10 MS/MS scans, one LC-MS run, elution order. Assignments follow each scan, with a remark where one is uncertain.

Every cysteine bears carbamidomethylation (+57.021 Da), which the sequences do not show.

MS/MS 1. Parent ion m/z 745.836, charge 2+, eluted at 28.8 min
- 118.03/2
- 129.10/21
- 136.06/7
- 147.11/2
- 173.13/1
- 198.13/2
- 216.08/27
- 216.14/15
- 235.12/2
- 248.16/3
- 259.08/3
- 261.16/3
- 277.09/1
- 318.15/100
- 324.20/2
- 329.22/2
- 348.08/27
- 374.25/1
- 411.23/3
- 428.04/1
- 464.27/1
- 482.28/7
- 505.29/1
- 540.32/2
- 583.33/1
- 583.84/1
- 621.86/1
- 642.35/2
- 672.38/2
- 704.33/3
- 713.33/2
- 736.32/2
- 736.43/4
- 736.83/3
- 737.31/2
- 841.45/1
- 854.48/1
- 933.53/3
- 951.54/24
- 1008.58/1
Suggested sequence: EM(+15.99)EDQAQHMLNK with an M+1 precursor (high)
Modifications: oxidation on M2; Formula: C59H96N18O23S2; Explained intensity: 13%; Precursor neutral mass: 1489.657 Da (M+1 peak)
Assigned peaks:
129.10,y1-H2O
261.16,y2
259.08,b2-H2O
713.33,precursor-CH4SO++
147.11,y1
642.35,y5
505.29,y4
841.45,y7
374.25,y3
277.09,b2

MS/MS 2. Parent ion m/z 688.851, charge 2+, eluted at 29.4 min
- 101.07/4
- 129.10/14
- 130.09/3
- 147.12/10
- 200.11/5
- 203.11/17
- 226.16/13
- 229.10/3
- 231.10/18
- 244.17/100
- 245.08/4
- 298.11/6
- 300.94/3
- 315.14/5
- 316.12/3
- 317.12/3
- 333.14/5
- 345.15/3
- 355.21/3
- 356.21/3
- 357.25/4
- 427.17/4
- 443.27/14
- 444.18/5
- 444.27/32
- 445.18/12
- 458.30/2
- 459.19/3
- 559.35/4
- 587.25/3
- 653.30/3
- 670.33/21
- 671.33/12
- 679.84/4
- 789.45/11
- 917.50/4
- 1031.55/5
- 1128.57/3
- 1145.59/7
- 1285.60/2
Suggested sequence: TENNQTETTLPK with an M+1 precursor (very high)
Modifications: none; Formula: C56H94N16O24; Explained intensity: 62%; Precursor neutral mass: 1375.687 Da (M+1 peak)
Assigned peaks:
244.17,y2
231.10,b2
203.11,a2
129.10,y1-H2O
226.16,y2-H2O
789.45,y7
147.12,y1
1145.59,y10
1031.55,y9
357.25,y3
101.07,immonium Q
559.35,y5
917.50,y8
679.84,precursor-NH3++
1128.57,y10-NH3
345.15,b3
229.10,NN internal
130.09,y1-NH3
459.19,b4
587.25,b5
458.30,y4

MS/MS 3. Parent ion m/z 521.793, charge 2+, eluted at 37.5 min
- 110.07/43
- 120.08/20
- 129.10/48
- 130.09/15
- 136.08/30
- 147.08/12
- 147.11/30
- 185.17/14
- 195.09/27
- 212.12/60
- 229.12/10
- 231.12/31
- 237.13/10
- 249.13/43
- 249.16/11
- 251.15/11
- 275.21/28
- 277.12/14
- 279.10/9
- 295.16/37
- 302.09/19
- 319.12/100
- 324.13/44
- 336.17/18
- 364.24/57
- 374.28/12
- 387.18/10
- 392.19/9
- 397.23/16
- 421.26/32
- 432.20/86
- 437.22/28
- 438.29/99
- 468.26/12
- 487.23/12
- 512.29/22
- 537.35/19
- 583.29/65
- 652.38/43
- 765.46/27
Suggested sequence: EFIDYVKK with an M+1 precursor (very high)
Modifications: none; Formula: C50H76N10O14; Explained intensity: 30%; Precursor neutral mass: 1041.571 Da (M+1 peak)
Assigned peaks:
129.10,y1-H2O
652.38,y5
249.13,a2
147.11,y1
136.08,immonium Y
275.21,y2
765.46,y6
512.29,precursor-H2O++
120.08,immonium F
537.35,y4
130.09,y1-NH3
277.12,b2
487.23,b4-H2O
374.28,y3
392.19,IDY internal

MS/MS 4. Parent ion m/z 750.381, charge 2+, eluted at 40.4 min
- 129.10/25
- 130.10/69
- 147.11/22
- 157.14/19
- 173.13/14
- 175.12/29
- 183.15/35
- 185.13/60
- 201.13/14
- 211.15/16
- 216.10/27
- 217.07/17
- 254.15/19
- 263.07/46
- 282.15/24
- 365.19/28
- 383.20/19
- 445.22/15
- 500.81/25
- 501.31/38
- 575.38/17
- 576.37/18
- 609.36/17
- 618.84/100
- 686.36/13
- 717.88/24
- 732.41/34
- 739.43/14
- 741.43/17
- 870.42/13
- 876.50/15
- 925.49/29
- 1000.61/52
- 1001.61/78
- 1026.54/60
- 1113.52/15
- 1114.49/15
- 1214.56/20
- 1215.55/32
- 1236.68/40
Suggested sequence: M(+15.99)DPITGEYGPFKK with an M+1 precursor (moderate)
Precursor neutral mass: 1498.747 Da (M+1 peak)
Assigned peaks:
618.84,y11++
1026.54,y9
263.07,b2
1236.68,y11
925.49,y8
129.10,y1-H2O
717.88,precursor-CH4SO++
147.11,y1
739.43,y6

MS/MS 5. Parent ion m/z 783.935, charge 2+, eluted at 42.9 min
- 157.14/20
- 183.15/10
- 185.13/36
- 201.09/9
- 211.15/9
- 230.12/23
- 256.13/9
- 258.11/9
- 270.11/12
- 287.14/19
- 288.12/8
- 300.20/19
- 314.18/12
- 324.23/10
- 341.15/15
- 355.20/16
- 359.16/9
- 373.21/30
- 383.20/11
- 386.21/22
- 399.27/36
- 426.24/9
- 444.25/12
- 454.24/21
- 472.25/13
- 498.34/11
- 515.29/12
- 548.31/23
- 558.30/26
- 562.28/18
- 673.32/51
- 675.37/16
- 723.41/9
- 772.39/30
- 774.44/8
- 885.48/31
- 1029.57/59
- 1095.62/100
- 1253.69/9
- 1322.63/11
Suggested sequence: LAEGTPILVN(+0.98)GQPEK (very high)
Modifications: deamidation on N10; Formula: C69H115N17O24; Explained intensity: 63%; Precursor neutral mass: 1565.855 Da
Assigned peaks:
1095.62,y10
673.32,y6
185.13,b2
885.48,y8
373.21,y3
772.39,y7
558.30,y5
548.31,y10++
454.24,b5-H2O
157.14,a2
355.20,y3-H2O
472.25,b5
270.11,EGT-H2O internal
314.18,b3
444.25,a5
183.15,PI-CO internal
324.23,PIL internal
256.13,GTP internal
258.11,AEG internal
211.15,PI internal
1253.69,y12
359.16,AEGT internal
201.09,AE internal
288.12,EGT internal

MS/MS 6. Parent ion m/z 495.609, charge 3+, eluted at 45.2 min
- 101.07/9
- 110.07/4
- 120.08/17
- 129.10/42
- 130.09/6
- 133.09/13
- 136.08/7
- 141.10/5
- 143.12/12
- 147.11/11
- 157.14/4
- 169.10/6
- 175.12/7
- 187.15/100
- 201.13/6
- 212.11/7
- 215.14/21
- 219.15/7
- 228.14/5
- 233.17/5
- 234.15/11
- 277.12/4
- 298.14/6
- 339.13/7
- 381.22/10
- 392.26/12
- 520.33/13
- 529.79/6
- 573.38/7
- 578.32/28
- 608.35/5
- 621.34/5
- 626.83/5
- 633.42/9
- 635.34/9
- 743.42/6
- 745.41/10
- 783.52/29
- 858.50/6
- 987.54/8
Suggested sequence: TLNPAELHQVFSK with an M+1 precursor (very high)
Modifications: none; Formula: C67H106N18O20; Explained intensity: 69%; Precursor neutral mass: 1483.805 Da (M+1 peak)
Assigned peaks:
187.15,a2
129.10,y1-H2O
578.32,y10++
215.14,b2
120.08,immonium F
147.11,y1
234.15,y2
381.22,y3
745.41,y6
101.07,immonium Q
635.34,y11++
987.54,y8
212.11,NP internal
298.14,PAE internal
858.50,y7
529.79,y9++
130.09,y1-NH3
169.10,PA internal
608.35,y5
228.14,LN internal
141.10,PA-CO internal
626.83,y11-NH3++
110.07,immonium H

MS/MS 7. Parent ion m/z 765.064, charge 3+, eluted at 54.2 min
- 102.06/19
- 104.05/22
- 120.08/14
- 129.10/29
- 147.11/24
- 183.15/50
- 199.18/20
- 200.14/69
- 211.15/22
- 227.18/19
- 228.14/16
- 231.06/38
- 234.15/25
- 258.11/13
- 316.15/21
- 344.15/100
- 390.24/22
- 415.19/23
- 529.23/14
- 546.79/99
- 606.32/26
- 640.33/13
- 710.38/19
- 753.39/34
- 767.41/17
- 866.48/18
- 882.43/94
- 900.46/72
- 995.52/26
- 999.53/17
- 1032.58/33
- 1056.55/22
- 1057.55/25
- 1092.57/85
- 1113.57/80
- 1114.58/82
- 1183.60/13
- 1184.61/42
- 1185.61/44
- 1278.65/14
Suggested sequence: QEADKLVVMGEPIGDSSLFEK with an M+1 precursor (high)
Modifications: none; Formula: C100H162N24O35S; Explained intensity: 37%; Precursor neutral mass: 2292.170 Da (M+1 peak)
Assigned peaks:
546.79,y10++
882.43,y8
1092.57,y10
129.10,y1-H2O
606.32,y5-NH3
995.52,y9
147.11,y1
104.05,immonium M
710.38,y6
102.06,immonium E
866.48,b8-NH3
767.41,b7-NH3
1278.65,y12
120.08,immonium F
258.11,b2
640.33,b12-H2O++

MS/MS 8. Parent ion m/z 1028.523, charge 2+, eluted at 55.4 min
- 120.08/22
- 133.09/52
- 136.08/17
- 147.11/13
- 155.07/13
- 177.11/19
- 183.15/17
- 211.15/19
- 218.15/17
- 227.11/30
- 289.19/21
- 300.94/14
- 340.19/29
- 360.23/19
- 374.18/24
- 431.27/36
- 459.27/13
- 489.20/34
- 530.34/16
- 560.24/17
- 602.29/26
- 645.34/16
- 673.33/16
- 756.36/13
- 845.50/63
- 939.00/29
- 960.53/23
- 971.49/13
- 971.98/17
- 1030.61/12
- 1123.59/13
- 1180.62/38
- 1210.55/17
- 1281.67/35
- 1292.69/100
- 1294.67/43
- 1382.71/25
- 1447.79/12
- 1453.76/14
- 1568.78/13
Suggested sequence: LPEFDATTGYDPAFVAAAAK with an M+1 precursor (very high)
Modifications: none; Formula: C95H139N21O30; Explained intensity: 66%; Precursor neutral mass: 2055.031 Da (M+1 peak)
Assigned peaks:
845.50,y9
1180.62,y12
431.27,y5
1281.67,y13
489.20,PEFD internal
227.11,PE internal
340.19,b3
602.29,b5
1382.71,y14
374.18,PEF internal
960.53,y10
120.08,immonium F
289.19,y3
211.15,b2
360.23,y4
560.24,PEFDA internal
183.15,a2
1210.55,b11
136.08,immonium Y
218.15,y2
530.34,y6
645.34,a6
673.33,b6
1453.76,y15
147.11,y1
1568.78,y16
756.36,b7-H2O
1123.59,y11

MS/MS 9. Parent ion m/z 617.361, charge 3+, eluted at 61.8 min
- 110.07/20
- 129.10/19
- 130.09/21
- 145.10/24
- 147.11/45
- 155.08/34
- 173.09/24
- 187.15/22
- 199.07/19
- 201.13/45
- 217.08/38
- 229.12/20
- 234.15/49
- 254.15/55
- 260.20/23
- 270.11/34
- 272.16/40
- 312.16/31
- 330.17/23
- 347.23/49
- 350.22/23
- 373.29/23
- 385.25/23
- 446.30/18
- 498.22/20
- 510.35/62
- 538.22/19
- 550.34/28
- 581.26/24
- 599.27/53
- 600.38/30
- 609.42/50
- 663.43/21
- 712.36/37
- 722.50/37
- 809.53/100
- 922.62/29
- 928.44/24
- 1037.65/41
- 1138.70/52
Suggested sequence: ATDLD(-18.01)TLTDLSLVHLIK (very low) or ATD(-18.01)LDTLTDLSLVHLIK (very low) or ATDLDT(-18.01)LTDLSLVHLIK (very low) or AT(-18.01)DLDTLTDLSLVHLIK (very low)
These differ only in where the modification sits.
Precursor neutral mass: 1849.061 Da
Assigned peaks under the best match:
809.53,y7
510.35,y4
599.27,b6
1138.70,y10
609.42,y5
147.11,y1
201.13,LS internal
1037.65,y9
217.08,TD internal
712.36,b7
722.50,y6
270.11,b3-H2O
155.08,b2-H2O
312.16,LD(-18.01)T internal
922.62,y8
928.44,b9
145.10,a2
581.26,b6-H2O
173.09,b2
350.22,LVH internal
330.17,TDL internal
373.29,y3
260.20,y2
187.15,y3++
130.09,y1-NH3
498.22,b5
110.07,immonium H
229.12,DL internal
129.10,y1-H2O
199.07,D(-18.01)T internal

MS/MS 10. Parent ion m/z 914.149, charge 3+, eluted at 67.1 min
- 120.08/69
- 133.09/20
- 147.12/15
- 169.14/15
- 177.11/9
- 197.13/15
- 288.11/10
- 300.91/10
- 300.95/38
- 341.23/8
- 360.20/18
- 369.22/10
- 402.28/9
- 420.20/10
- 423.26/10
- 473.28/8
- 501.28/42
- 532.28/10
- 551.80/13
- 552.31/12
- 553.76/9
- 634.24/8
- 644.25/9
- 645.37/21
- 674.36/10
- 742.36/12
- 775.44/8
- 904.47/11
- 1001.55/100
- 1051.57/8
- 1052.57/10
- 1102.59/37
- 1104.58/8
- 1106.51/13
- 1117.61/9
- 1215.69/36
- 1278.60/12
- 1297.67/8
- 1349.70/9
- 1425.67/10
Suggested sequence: ATPVYIDTTSNDFVLTPEMIEAAIK with an M+1 precursor (high)
Modifications: none; Formula: C123H195N27O41S; Explained intensity: 68%; Precursor neutral mass: 2739.425 Da (M+1 peak)
Assigned peaks:
1001.55,y9
120.08,immonium F
501.28,y9++
1102.59,y10
1215.69,y11
645.37,b6
360.20,PVY internal
197.13,PV internal
169.14,PV-CO internal
147.12,y1
551.80,y10++
1278.60,b12
904.47,y8
369.22,b4
532.28,b5
1425.67,b13
402.28,y4
473.28,PVYI internal
775.44,y7
1104.58,y20++
341.23,a4

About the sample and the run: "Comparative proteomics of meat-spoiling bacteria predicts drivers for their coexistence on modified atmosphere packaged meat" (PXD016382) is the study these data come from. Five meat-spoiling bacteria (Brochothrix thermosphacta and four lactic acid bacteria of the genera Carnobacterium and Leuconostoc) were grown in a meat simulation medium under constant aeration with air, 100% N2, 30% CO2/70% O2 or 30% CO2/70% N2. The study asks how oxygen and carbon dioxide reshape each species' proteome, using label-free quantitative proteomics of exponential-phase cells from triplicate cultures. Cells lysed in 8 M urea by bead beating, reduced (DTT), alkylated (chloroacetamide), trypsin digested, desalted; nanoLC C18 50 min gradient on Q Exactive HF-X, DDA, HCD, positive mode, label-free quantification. Sample details: material: bacterial cells; medium: meat simulation medium; time: exponential growth phase. enzyme=trypsin. The mass spectrometer used was Q Exactive HF-X, with HCD as the fragmentation method.